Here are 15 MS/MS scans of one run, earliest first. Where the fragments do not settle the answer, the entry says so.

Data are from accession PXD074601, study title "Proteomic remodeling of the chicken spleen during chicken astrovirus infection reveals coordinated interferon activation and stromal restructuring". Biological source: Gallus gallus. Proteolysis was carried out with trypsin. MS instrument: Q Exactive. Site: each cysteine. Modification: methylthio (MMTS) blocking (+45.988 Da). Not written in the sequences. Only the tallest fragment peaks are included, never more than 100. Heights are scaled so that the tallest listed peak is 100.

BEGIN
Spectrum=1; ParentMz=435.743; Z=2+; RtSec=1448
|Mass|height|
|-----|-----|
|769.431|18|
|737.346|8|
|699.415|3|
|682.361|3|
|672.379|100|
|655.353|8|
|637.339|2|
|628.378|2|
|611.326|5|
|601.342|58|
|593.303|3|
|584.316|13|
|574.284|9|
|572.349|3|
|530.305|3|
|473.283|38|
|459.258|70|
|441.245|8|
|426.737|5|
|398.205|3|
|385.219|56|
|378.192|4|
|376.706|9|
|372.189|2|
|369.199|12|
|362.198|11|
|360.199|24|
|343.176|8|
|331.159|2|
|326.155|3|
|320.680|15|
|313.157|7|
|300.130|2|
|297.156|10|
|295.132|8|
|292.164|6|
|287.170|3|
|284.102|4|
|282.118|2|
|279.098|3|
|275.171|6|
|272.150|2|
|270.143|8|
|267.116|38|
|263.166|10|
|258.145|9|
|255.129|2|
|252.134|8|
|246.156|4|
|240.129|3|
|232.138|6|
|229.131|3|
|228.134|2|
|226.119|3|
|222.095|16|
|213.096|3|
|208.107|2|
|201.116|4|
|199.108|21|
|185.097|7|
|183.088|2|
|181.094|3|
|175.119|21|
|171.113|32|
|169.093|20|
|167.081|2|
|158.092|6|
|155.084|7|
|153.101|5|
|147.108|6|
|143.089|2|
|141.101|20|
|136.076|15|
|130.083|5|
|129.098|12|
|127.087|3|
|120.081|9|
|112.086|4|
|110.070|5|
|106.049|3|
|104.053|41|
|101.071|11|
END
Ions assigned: 175.119 is y1; 246.156 is y2; 360.199 is y3; 473.283 is y4; 601.342 is y5; 672.379 is y6; 769.431 is y7; 385.219 is y7²⁺; 199.108 is b2; 270.143 is b3; 398.205 is b4; 158.092 is y1-NH3; 229.131 is y2-NH3; 343.176 is y3-NH3; 584.316 is y5-NH3; 655.353 is y6-NH3; 376.706 is y7-NH3²⁺; 181.094 is b2-H2O; 252.134 is b3-H2O; 171.113 is a2; 426.737 is p-H2O²⁺; 228.134 is internal LN; 297.156 is internal PAQ; 101.071 is immonium Q; 112.086 is immonium R-NH3
Best candidate: TPAQLNAR
Chance of being right: 99%
Theoretical neutral mass: 869.4719 Da
Explained intensity: 50%
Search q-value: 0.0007

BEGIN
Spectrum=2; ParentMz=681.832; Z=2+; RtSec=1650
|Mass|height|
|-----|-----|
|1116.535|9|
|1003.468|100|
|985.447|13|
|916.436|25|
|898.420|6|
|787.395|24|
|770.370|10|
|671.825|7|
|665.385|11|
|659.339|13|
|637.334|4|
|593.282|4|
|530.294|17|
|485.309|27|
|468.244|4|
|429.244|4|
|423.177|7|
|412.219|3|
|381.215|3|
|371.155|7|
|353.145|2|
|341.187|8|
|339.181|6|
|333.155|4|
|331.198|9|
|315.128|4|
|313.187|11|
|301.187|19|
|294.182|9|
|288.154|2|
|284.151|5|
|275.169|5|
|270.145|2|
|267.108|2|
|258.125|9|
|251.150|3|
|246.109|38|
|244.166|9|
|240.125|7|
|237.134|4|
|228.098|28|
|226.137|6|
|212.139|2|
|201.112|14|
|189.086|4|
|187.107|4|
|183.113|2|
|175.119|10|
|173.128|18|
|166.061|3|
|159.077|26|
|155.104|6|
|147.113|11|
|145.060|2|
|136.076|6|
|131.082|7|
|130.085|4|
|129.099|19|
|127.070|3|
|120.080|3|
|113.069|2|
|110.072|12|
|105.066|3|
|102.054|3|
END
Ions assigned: 147.113 is y1; 244.166 is y2; 301.187 is y3; 429.244 is y4; 530.294 is y5; 659.339 is y6; 787.395 is y7; 916.436 is y8; 1003.468 is y9; 159.077 is b2; 246.109 is b3; 130.085 is y1-NH3; 412.219 is y4-NH3; 770.370 is y7-NH3; 898.420 is y8-H2O; 228.098 is b3-H2O; 131.082 is a2; 145.060 is internal GS; 270.145 is internal SIS-H2O; 288.154 is internal SIS; 102.054 is immonium E
Best candidate: TGSISEQETQGPK with an M+1 precursor
Chance of being right: 99%
Theoretical neutral mass: 1360.6470 Da
Explained intensity: 54%
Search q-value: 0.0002

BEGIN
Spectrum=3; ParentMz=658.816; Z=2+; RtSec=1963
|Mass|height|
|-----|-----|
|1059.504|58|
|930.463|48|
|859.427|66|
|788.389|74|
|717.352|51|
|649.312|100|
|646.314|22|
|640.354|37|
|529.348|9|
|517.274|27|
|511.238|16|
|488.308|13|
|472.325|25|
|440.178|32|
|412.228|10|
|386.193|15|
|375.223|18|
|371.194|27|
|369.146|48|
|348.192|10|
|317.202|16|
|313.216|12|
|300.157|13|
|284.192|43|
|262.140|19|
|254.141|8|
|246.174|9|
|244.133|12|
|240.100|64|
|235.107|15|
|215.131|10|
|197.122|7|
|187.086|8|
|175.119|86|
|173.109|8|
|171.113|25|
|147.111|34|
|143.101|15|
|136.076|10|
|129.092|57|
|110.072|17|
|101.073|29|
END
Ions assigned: 175.119 is y1; 517.274 is y5; 646.314 is y6; 717.352 is y7; 788.389 is y8; 859.427 is y9; 930.463 is y10; 1059.504 is y11; 240.100 is b2-NH3; 440.178 is b4-NH3; 649.312 is p-H2O²⁺
Best candidate: QQEAAAAEAEAAR with an M+1 precursor
Chance of being right: 99%
Theoretical neutral mass: 1314.6164 Da
Explained intensity: 51%
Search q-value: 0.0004

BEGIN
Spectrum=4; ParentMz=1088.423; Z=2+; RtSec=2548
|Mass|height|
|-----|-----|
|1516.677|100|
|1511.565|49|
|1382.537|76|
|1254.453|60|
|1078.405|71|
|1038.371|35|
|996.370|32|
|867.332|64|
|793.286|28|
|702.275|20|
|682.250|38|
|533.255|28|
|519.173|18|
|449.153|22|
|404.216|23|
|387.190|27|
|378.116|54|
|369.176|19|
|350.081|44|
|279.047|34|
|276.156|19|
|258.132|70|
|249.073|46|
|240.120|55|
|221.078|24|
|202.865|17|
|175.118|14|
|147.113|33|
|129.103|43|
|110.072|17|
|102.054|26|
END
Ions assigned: 147.113 is y1; 276.156 is y2; 404.216 is y3; 533.255 is y4; 682.250 is y5; 867.332 is y8; 996.370 is y9; 1254.453 is y11; 1382.537 is y12; 1038.371 is y18²⁺; 249.073 is b2; 378.116 is b3; 449.153 is b4; 793.286 is b7; 129.103 is y1-H2O; 387.190 is y3-NH3; 221.078 is a2; 279.047 is internal CE; 350.081 is internal CEA; 102.054 is immonium E
Best candidate: VCEASQEKEEEGGACEQEK with an M+1 precursor
Chance of being right: 99%
Theoretical neutral mass: 2173.8272 Da
Explained intensity: 63%
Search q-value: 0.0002

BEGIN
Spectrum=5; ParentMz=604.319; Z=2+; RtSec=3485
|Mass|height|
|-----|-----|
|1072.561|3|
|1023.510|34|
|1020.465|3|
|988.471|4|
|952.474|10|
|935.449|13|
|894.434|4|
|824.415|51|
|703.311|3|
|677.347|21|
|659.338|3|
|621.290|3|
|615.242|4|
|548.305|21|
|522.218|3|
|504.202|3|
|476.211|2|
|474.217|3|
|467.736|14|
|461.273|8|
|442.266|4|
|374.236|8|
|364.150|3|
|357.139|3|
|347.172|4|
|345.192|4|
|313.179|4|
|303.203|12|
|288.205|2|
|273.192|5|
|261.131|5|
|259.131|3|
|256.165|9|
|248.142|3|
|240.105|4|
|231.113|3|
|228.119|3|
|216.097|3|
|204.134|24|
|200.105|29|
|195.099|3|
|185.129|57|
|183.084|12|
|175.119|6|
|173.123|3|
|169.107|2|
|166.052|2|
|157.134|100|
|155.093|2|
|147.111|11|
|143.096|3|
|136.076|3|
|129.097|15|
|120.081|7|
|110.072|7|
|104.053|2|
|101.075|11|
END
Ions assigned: 147.111 is y1; 204.134 is y2; 303.203 is y3; 374.236 is y4; 461.273 is y5; 548.305 is y6; 677.347 is y7; 824.415 is y8; 952.474 is y9; 1023.510 is y10; 185.129 is b2; 256.165 is b3; 659.338 is y7-H2O; 935.449 is y9-NH3; 467.736 is y9-H2O²⁺; 157.134 is a2; 347.172 is internal AQF; 364.150 is internal FES; 476.211 is internal AQFE; 120.081 is immonium F
Best candidate: AIAQFESSAVGK
Chance of being right: 99%
Theoretical neutral mass: 1206.6245 Da
Explained intensity: 70%
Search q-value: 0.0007

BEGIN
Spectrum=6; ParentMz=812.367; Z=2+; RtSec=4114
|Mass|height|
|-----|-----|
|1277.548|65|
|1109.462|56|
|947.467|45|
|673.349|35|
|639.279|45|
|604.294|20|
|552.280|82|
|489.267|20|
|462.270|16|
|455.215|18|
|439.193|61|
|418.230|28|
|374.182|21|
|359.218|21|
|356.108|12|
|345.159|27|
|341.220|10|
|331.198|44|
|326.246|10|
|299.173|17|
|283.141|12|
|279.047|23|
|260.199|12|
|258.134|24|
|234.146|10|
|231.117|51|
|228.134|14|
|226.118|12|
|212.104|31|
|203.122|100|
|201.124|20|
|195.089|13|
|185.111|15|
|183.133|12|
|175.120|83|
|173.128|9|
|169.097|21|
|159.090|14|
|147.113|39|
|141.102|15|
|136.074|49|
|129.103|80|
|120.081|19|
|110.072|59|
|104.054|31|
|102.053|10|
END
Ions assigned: 147.113 is y1; 234.146 is y2; 331.198 is y3; 418.230 is y4; 489.267 is y5; 604.294 is y6; 1109.462 is y10; 1277.548 is y12; 639.279 is y12²⁺; 231.117 is b2; 345.159 is b3; 129.103 is y1-H2O; 203.122 is a2; 283.141 is internal NPA; 104.054 is immonium M
Best candidate: MVNPACQEVDASPSK with an M+2 precursor
Chance of being right: 90%
Theoretical neutral mass: 1620.6946 Da
Explained intensity: 44%
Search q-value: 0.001

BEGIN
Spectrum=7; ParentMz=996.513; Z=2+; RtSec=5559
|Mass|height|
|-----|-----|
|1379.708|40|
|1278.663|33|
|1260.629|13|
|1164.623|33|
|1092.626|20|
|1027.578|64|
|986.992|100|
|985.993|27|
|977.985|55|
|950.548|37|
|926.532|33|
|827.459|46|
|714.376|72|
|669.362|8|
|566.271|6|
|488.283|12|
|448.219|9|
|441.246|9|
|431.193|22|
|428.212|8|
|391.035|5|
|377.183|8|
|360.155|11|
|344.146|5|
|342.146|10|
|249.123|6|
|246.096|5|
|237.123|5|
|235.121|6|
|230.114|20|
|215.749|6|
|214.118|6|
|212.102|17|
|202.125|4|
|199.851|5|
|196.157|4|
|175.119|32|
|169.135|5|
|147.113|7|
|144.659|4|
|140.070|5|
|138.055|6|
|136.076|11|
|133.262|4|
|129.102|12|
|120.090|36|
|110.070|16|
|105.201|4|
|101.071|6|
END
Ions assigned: 175.119 is y1; 488.283 is y4; 714.376 is y6; 827.459 is y7; 926.532 is y8; 1027.578 is y9; 1164.623 is y10; 1278.663 is y11; 1379.708 is y12; 230.114 is b2; 377.183 is b3; 448.219 is b4; 212.102 is b2-H2O; 360.155 is b3-NH3; 431.193 is b4-NH3; 101.071 is a1; 986.992 is p-NH3²⁺; 249.123 is internal TF; 110.070 is immonium H; 136.076 is immonium Y
Best candidate: QTFAYTNHTVLPEALER with an M+2 precursor
Chance of being right: 99%
Theoretical neutral mass: 1988.9956 Da
Explained intensity: 64%
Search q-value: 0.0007

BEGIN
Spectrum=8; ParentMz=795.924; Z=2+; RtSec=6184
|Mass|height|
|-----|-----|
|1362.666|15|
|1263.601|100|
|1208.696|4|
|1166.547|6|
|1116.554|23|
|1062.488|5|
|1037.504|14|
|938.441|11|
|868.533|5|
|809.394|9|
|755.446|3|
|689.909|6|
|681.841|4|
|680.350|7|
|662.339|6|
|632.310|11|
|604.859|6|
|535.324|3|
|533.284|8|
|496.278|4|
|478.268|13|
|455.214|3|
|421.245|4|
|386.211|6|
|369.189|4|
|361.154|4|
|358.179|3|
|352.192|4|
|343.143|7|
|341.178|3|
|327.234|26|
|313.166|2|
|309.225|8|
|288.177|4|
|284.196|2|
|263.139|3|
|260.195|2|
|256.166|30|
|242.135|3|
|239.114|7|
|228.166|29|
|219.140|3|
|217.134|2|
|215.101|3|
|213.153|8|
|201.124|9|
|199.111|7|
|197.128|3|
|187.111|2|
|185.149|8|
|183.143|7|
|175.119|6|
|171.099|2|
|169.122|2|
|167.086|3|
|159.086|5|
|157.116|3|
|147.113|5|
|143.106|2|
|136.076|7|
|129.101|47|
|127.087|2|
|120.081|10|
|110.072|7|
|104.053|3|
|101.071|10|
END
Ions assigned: 175.119 is y1; 386.211 is y3; 533.284 is y4; 662.339 is y5; 809.394 is y6; 938.441 is y7; 1037.504 is y8; 1166.547 is y9; 1263.601 is y10; 632.310 is y10²⁺; 1362.666 is y11; 681.841 is y11²⁺; 228.166 is b2; 327.234 is b3; 369.189 is y3-NH3; 309.225 is b3-H2O; 535.324 is b5-H2O; 197.128 is internal VP; 455.214 is internal PEVE; 120.081 is immonium F
Best candidate: VKVPEVEFEFPNR with an M+1 precursor
Chance of being right: 99%
Theoretical neutral mass: 1588.8249 Da
Explained intensity: 48%
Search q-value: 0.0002

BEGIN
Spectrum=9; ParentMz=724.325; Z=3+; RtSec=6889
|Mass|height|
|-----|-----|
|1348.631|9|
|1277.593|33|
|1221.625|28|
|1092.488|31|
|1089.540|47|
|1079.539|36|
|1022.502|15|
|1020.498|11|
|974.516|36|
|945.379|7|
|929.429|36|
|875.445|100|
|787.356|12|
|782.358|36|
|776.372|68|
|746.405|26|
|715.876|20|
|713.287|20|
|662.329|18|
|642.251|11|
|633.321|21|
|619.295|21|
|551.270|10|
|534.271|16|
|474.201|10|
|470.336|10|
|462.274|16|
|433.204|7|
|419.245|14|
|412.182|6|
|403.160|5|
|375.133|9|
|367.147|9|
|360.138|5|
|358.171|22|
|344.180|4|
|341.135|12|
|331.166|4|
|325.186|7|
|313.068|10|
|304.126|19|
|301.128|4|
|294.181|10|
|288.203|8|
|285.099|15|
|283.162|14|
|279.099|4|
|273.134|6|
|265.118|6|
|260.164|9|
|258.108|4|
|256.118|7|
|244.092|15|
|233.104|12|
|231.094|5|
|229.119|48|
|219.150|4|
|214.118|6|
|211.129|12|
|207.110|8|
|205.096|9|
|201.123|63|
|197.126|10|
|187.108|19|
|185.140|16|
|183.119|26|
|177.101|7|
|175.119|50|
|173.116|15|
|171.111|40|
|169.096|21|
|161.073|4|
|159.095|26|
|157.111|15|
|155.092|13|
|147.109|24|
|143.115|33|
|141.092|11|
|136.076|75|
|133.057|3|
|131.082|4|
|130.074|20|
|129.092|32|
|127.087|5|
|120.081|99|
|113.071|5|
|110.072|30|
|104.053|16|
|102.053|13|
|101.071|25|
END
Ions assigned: 175.119 is y1; 288.203 is y2; 419.245 is y3; 534.271 is y4; 662.329 is y5; 776.372 is y6; 875.445 is y7; 1022.502 is y8; 1079.539 is y9; 169.096 is b2; 412.182 is b4; 713.287 is b6; 1277.593 is y11-NH3; 945.379 is b8-H2O; 375.133 is internal QDM; 642.251 is internal PENWD; 101.071 is immonium Q; 104.053 is immonium M; 120.081 is immonium F; 136.076 is immonium Y
Best candidate: APENWDYSQGFVNQDMIR with an M+1 precursor
Chance of being right: 95%
Theoretical neutral mass: 2168.9586 Da
Explained intensity: 37%
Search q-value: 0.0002

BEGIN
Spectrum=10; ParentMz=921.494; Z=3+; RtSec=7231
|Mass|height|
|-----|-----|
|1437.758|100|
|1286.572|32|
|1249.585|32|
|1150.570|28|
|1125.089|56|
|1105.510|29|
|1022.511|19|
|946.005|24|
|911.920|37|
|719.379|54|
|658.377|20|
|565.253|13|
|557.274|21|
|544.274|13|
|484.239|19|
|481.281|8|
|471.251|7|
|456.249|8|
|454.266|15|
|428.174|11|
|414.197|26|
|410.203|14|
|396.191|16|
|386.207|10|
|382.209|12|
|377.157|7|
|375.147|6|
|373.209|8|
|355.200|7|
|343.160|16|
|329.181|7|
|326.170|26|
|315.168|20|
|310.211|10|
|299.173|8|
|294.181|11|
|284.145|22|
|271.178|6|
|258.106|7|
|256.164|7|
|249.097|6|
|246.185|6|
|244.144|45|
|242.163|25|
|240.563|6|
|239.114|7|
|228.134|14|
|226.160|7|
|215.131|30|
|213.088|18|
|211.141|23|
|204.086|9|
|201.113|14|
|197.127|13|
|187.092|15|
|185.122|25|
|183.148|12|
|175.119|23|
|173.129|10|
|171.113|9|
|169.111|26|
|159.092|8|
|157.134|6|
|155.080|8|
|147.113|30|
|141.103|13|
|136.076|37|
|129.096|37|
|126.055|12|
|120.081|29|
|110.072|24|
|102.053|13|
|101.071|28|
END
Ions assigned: 147.113 is y1; 1437.758 is y14; 719.379 is y14²⁺; 1125.089 is y22²⁺; 299.173 is b4; 414.197 is b5; 946.005 is b20²⁺; 456.249 is y9-NH3²⁺; 396.191 is b5-H2O; 101.071 is a2; 271.178 is a4; 228.134 is internal GAV; 326.170 is internal PDI; 343.160 is internal GAVD; 454.266 is internal PDIK
Best candidate: AGAVDVSISAPDIKPPSVEGSLDLQAPK with an M+1 precursor
Chance of being right: 45%

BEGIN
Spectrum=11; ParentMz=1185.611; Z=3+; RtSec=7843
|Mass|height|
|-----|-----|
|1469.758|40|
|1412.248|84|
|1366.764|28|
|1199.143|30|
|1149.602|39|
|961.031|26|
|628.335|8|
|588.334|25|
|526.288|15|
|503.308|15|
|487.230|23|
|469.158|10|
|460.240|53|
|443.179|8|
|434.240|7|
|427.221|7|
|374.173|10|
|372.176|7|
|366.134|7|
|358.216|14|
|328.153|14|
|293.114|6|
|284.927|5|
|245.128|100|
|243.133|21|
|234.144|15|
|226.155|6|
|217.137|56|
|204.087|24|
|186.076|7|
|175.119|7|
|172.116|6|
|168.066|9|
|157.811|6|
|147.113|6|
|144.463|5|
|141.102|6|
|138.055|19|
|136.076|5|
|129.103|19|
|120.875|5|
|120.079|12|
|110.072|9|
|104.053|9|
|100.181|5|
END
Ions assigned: 147.113 is y1; 234.144 is y2; 460.240 is y4; 588.334 is y5; 1366.764 is y12; 961.031 is y17²⁺; 1149.602 is y20²⁺; 1199.143 is y21²⁺; 1412.248 is y25²⁺; 1469.758 is y26²⁺; 245.128 is b2; 358.216 is b3; 129.103 is y1-H2O; 217.137 is a2; 226.155 is internal KP; 243.133 is internal IE; 372.176 is internal IEE; 526.288 is internal PTEVV; 104.053 is immonium M; 120.079 is immonium F
Best candidate: MLIEEDPTEVVFETPAEEKPVEIQLVKPESK with an M+1 precursor
Chance of being right: 90%
Theoretical neutral mass: 3552.8161 Da
Explained intensity: 72%
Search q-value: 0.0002

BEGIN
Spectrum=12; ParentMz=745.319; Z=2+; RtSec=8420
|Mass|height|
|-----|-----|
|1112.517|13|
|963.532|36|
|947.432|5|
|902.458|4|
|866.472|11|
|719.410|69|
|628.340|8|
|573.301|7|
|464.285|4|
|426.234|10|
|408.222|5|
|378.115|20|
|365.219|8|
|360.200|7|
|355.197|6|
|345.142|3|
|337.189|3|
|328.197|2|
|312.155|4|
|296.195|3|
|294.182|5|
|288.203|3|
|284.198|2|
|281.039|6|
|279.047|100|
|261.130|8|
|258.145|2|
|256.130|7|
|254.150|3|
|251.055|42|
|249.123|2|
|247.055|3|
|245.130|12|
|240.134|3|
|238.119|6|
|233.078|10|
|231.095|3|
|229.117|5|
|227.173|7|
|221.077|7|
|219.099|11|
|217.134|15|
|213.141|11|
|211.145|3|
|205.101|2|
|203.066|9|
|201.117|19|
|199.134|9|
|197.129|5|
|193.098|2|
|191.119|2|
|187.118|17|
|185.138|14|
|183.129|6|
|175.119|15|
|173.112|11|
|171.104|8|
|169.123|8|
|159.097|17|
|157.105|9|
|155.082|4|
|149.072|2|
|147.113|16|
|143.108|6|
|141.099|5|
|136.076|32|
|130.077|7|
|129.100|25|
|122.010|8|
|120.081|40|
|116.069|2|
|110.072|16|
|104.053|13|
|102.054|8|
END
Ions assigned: 147.113 is y1; 294.182 is y2; 365.219 is y3; 464.285 is y4; 719.410 is y7; 866.472 is y8; 963.532 is y9; 279.047 is b2; 378.115 is b3; 122.010 is a1; 251.055 is a2; 155.082 is internal PG; 217.134 is internal PF-CO; 229.117 is internal EV; 238.119 is internal PGT-H2O; 240.134 is internal GTV-H2O; 245.130 is internal PF; 256.130 is internal PGT; 258.145 is internal GTV; 355.197 is internal PGTV; 426.234 is internal PGTVA; 573.301 is internal PGTVAF; 102.054 is immonium E; 120.081 is immonium F
Best candidate: CEVCPFPGTVAFK
Chance of being right: 99%
Theoretical neutral mass: 1488.6274 Da
Explained intensity: 53%
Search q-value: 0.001

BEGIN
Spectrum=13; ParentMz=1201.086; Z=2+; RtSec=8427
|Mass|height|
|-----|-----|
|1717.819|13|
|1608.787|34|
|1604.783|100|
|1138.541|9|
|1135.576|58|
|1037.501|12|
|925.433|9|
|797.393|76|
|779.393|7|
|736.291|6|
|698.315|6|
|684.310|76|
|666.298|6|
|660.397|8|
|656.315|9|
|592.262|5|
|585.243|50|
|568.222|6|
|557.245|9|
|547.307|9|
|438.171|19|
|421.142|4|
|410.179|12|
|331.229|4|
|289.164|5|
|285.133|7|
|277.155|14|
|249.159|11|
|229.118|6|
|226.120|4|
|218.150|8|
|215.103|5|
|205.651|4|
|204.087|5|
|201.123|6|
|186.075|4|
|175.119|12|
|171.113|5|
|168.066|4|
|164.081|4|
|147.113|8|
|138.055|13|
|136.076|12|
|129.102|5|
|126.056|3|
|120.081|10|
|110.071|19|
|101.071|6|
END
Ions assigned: 147.113 is y1; 218.150 is y2; 547.307 is y5; 660.397 is y6; 1604.783 is y15; 438.171 is b4; 585.243 is b5; 684.310 is b6; 797.393 is b7; 129.102 is y1-H2O; 201.123 is y2-NH3; 421.142 is b4-NH3; 666.298 is b6-H2O; 410.179 is a4; 557.245 is a5; 656.315 is a6; 226.120 is internal PQ; 229.118 is internal LD; 285.133 is internal HF; 101.071 is immonium Q; 110.071 is immonium H; 120.081 is immonium F
Best candidate: N[+0.9840]GQHFVIPQMADSSLDLSELAK
Chance of being right: 75%

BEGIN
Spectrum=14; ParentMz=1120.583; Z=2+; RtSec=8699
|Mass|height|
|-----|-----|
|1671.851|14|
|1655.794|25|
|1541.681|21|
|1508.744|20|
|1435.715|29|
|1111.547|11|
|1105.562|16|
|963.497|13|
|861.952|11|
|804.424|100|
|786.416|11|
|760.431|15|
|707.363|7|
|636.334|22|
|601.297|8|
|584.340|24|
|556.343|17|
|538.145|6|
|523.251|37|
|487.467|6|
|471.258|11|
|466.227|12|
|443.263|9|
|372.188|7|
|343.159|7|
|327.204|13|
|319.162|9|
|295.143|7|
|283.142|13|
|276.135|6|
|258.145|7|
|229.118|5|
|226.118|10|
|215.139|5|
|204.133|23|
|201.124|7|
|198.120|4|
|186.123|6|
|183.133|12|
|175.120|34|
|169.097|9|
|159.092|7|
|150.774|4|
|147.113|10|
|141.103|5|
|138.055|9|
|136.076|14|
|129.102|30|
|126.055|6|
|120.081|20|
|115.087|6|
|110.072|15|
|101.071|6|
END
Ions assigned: 147.113 is y1; 204.133 is y2; 319.162 is y3; 466.227 is y4; 523.251 is y5; 636.334 is y6; 707.363 is y7; 804.424 is y8; 1105.562 is y11; 1508.744 is y14; 1655.794 is y15; 258.145 is b2; 372.188 is b3; 471.258 is b4; 584.340 is b5; 1435.715 is b12; 129.102 is y1-H2O; 186.123 is y2-H2O; 786.416 is y8-H2O; 443.263 is a4; 556.343 is a5; 1111.547 is p-NH3²⁺; 141.103 is internal PA-CO; 169.097 is internal PA; 276.135 is internal FQ; 295.143 is internal FF; 327.204 is internal NVI; 343.159 is internal ENV; 601.297 is internal PALGFD; 101.071 is immonium Q; 120.081 is immonium F
Best candidate: KENVIFFQQGMLPALGFDGK with an M+1 precursor
Chance of being right: 99%
Theoretical neutral mass: 2238.1507 Da
Explained intensity: 69%
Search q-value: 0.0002

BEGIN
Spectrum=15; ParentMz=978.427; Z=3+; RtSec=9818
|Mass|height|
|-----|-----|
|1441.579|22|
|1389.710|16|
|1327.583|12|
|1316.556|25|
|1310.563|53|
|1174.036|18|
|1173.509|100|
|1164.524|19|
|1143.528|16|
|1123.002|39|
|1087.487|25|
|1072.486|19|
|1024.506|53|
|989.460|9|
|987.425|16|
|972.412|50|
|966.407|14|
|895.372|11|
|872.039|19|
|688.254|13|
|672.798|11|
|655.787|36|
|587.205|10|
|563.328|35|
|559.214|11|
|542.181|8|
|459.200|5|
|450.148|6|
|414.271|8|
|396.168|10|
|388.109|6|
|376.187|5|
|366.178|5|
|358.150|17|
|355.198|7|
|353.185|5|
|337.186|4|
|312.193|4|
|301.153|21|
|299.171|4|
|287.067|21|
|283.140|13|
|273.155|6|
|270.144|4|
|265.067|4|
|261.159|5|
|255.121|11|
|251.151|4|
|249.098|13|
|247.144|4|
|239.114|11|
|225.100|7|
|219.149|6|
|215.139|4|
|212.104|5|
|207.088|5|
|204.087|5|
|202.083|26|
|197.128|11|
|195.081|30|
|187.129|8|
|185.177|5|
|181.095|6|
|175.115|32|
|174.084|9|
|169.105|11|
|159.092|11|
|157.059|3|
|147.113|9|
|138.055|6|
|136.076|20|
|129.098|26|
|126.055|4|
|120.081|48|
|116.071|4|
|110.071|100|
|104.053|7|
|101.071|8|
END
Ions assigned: 563.328 is y4; 1024.506 is y9; 1173.509 is y10; 1310.563 is y11; 655.787 is y11²⁺; 1441.579 is y12; 895.372 is y15²⁺; 987.425 is y17²⁺; 1087.487 is y19²⁺; 1123.002 is y20²⁺; 1316.556 is y23²⁺; 202.083 is b2; 301.153 is b3; 450.148 is b4; 587.205 is b5; 688.254 is b6; 1072.486 is b10; 1143.528 is b11; 672.798 is b13²⁺; 1164.524 is y21-H2O²⁺; 283.140 is b3-H2O; 1327.583 is b13-NH3; 174.084 is a2; 273.155 is a3; 559.214 is a5; 972.412 is p-NH3³⁺; 239.114 is internal HT; 261.159 is internal FL; 299.171 is internal IAN; 388.109 is internal CHT; 101.071 is immonium Q; 104.053 is immonium M; 110.071 is immonium H; 120.081 is immonium F
Best candidate: NSVCHTATVIANSFMHCGTTSDQFLR with an M+1 precursor
Chance of being right: 99%
Theoretical neutral mass: 2931.2594 Da
Explained intensity: 66%
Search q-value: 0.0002